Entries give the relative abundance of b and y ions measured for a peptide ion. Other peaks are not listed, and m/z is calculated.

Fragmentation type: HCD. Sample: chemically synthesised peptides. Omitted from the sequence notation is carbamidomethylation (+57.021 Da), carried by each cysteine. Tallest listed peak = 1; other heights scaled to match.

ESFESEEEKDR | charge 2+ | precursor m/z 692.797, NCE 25
175.119 -> 0.33 <y1+>
217.082 -> 0.17 <b2+>
290.146 -> 0.17 <y2+>
364.150 -> 0.18 <b3+>
418.241 -> 0.23 <y3+>
446.704 -> 0.18 <y7++>
493.193 -> 0.16 <b4+>
511.225 -> 0.19 <y8++>
547.283 -> 0.24 <y4+>
580.225 -> 0.04 <b5+>
584.759 -> 1.00 <y9++>
628.276 -> 0.60 <y10++>
676.326 -> 0.36 <y5+>
709.268 -> 0.04 <b6+>
805.369 -> 0.29 <y6+>
838.310 -> 0.05 <b7+>
892.401 -> 0.99 <y7+>
967.353 -> 0.04 <b8+>
1021.443 -> 0.41 <y8+>
1095.448 -> 0.01 <b9+>
1168.512 -> 0.16 <y9+>
1210.475 -> 0.14 <b10+>
1255.544 -> 0.01 <y10+>

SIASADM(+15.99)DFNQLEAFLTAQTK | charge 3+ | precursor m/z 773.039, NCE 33
147.113 -> 0.33 <y1+>
201.123 -> 1.00 <b2+>
248.160 -> 0.26 <y2+>
272.160 -> 0.33 <b3+>
359.193 -> 0.28 <b4+>
376.219 -> 0.20 <y3+>
430.230 -> 0.08 <b5+>
447.256 -> 0.45 <y4+>
545.257 -> 0.09 <b6+>
548.304 -> 0.71 <y5+>
661.388 -> 0.52 <y6+>
807.319 -> 0.16 <b8+>
808.456 -> 0.66 <y7+>
879.493 -> 0.69 <y8+>
954.387 -> 0.08 <b9+>
1008.536 -> 0.78 <y9+>
1068.430 -> 0.10 <b10+>
1121.620 -> 0.25 <y10+>
1196.489 -> 0.26 <b11+>
1249.679 -> 0.07 <y11+>

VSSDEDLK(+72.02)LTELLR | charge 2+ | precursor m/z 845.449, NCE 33
175.119 -> 0.32 <y1+>
187.108 -> 0.14 <b2+>
274.140 -> 0.02 <b3+>
288.203 -> 0.14 <y2+>
389.167 -> 0.09 <b4+>
401.287 -> 0.16 <y3+>
518.209 -> 0.03 <b5+>
530.330 -> 0.21 <y4+>
631.377 -> 0.58 <y5+>
633.236 -> 0.07 <b6+>
744.461 -> 1.00 <y6+>
746.320 -> 0.05 <b7+>
944.578 -> 0.93 <y7+>
946.436 -> 0.03 <b8+>
1057.662 -> 0.47 <y8+>
1172.688 -> 0.51 <y9+>
1301.731 -> 0.24 <y10+>
1416.758 -> 0.20 <y11+>
1503.790 -> 0.24 <y12+>
1590.822 -> 0.12 <y13+>

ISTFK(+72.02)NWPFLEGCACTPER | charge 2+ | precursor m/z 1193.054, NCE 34
175.119 -> 1.00 <y1+>
201.123 -> 0.36 <b2+>
302.171 -> 0.19 <b3+>
401.214 -> 0.65 <y3+>
449.239 -> 0.27 <b4+>
502.262 -> 0.37 <y4+>
1736.752 -> 0.26 <y14+>

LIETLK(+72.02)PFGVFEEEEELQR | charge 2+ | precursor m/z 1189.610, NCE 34
175.119 -> 0.26 <y1+>
227.175 -> 0.18 <b2+>
303.178 -> 0.03 <y2+>
356.218 -> 0.05 <b3+>
416.262 -> 0.07 <y3+>
457.266 -> 0.13 <b4+>
545.304 -> 0.06 <y4+>
674.347 -> 0.07 <y5+>
803.389 -> 0.06 <y6+>
932.432 -> 0.07 <y7+>
1061.475 -> 0.06 <y8+>
1208.543 -> 0.14 <y9+>
1307.611 -> 0.07 <y10+>
1364.633 -> 0.14 <y11+>
1511.701 -> 0.06 <y12+>
1608.754 -> 1.00 <y13+>
1808.870 -> 0.08 <y14+>
1921.954 -> 0.03 <y15+>

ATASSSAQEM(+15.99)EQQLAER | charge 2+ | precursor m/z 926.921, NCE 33
173.092 -> 0.42 <b2+>
175.119 -> 0.59 <y1+>
244.129 -> 0.10 <b3+>
304.162 -> 0.46 <y2+>
331.161 -> 0.17 <b4+>
375.199 -> 1.00 <y3+>
418.193 -> 0.05 <b5+>
488.283 -> 0.63 <y4+>
505.225 -> 0.06 <b6+>
510.743 -> 0.02 <y8++>
576.262 -> 0.08 <b7+>
616.341 -> 0.51 <y5+>
639.293 -> 0.02 <y10++>
704.321 -> 0.05 <b8+>
744.400 -> 0.56 <y6+>
833.364 -> 0.04 <b9+>
873.442 -> 0.55 <y7+>
980.399 -> 0.03 <b10+>
1020.478 -> 0.54 <y8+>
1149.521 -> 0.71 <y9+>
1237.500 -> 0.02 <b12+>
1277.579 -> 0.62 <y10+>
1348.616 -> 0.42 <y11+>
1435.648 -> 0.36 <y12+>
1522.680 -> 0.23 <y13+>
1609.712 -> 0.10 <y14+>
1680.749 -> 0.05 <y15+>

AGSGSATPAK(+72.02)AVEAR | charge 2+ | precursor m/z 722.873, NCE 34
129.066 -> 0.09 <b2+>
175.119 -> 1.00 <y1+>
216.098 -> 0.14 <b3+>
273.119 -> 0.24 <b4+>
431.188 -> 0.08 <b6+>
474.267 -> 0.13 <y4+>
545.304 -> 0.39 <y5+>
600.299 -> 0.71 <b13++>
629.289 -> 0.38 <b8+>
687.355 -> 0.11 <y14++>
745.420 -> 0.34 <y6+>

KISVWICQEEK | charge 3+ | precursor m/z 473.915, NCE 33
147.113 -> 0.28 <y1+>
242.186 -> 0.04 <b2+>
276.155 -> 0.13 <y2+>
307.687 -> 0.07 <b5++>
329.218 -> 0.04 <b3+>
347.147 -> 0.07 <y5++>
405.198 -> 0.12 <y3+>
428.287 -> 0.25 <b4+>
508.273 -> 0.03 <b8++>
533.257 -> 0.15 <y4+>
614.366 -> 0.45 <b5+>
693.287 -> 1.00 <y5+>
727.450 -> 0.07 <b6+>
806.371 -> 0.24 <y6+>

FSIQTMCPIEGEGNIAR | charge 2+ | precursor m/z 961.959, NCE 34
175.119 -> 0.13 <y1+>
235.108 -> 0.12 <b2+>
246.156 -> 0.04 <y2+>
348.192 -> 0.02 <b3+>
359.240 -> 0.02 <y3+>
473.283 -> 0.02 <y4+>
476.250 -> 0.04 <b4+>
528.278 -> 0.03 <y10++>
530.305 -> 0.17 <y5+>
577.298 -> 0.03 <b5+>
608.293 -> 0.02 <y11++>
659.347 -> 0.02 <y6+>
716.369 -> 0.31 <y7+>
845.411 -> 0.19 <y8+>
958.495 -> 0.06 <y9+>
1055.548 -> 1.00 <y10+>
1215.579 -> 0.51 <y11+>
1264.570 -> 0.01 <b11+>
1346.619 -> 0.27 <y12+>
1447.667 -> 0.32 <y13+>
1575.725 -> 0.06 <y14+>

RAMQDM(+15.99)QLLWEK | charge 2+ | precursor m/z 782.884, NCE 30
147.113 -> 0.47 <y1+>
276.155 -> 0.57 <y2+>
375.157 -> 0.03 <b6++>
439.186 -> 0.25 <b7++>
462.235 -> 0.80 <y3+>
495.728 -> 0.30 <b8++>
552.270 -> 0.11 <b9++>
575.319 -> 0.24 <y4+>
602.271 -> 0.20 <b5+>
645.310 -> 0.18 <b10++>
688.403 -> 0.05 <y5+>
709.831 -> 0.05 <b11++>
749.307 -> 0.03 <b6+>
877.365 -> 0.34 <b7+>
963.497 -> 0.05 <y7+>
990.450 -> 0.47 <b8+>
1103.534 -> 1.00 <b9+>
1289.613 -> 0.34 <b10+>
1418.656 -> 0.17 <b11+>

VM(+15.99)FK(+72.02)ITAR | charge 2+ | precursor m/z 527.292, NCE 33
175.119 -> 0.08 <y1+>
246.156 -> 0.04 <y2+>
247.111 -> 0.20 <b2+>
330.706 -> 0.01 <y5++>
347.204 -> 0.17 <y3+>
394.180 -> 0.04 <b3+>
404.240 -> 0.03 <y6++>
460.288 -> 0.27 <y4+>
477.758 -> 0.06 <y7++>
594.296 -> 0.01 <b4+>
660.404 -> 0.26 <y5+>
707.380 -> 0.01 <b5+>
807.472 -> 1.00 <y6+>
954.508 -> 0.07 <y7+>

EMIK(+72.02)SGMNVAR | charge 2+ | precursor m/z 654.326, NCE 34
175.119 -> 0.17 <y1+>
246.156 -> 0.07 <y2+>
261.090 -> 0.27 <b2+>
345.224 -> 0.03 <y3+>
374.174 -> 0.02 <b3+>
459.267 -> 0.06 <y4+>
467.742 -> 0.05 <y8++>
524.284 -> 0.03 <y9++>
590.308 -> 0.05 <y5+>
647.329 -> 0.34 <y6+>
718.344 -> 0.02 <b6+>
734.361 -> 1.00 <y7+>
934.477 -> 0.58 <y8+>
1047.562 -> 0.21 <y9+>

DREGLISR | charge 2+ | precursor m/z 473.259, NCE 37
175.119 -> 0.57 <y1+>
262.151 -> 0.13 <y2+>
272.135 -> 0.07 <b2+>
286.145 -> 0.06 <b5++>
375.235 -> 0.13 <y3+>
401.178 -> 0.02 <b3+>
415.746 -> 1.00 <y7++>
458.199 -> 0.05 <b4+>
488.319 -> 0.06 <y4+>
545.341 -> 0.41 <y5+>
571.283 -> 0.31 <b5+>
674.383 -> 0.37 <y6+>
684.367 -> 0.19 <b6+>
771.400 -> 0.07 <b7+>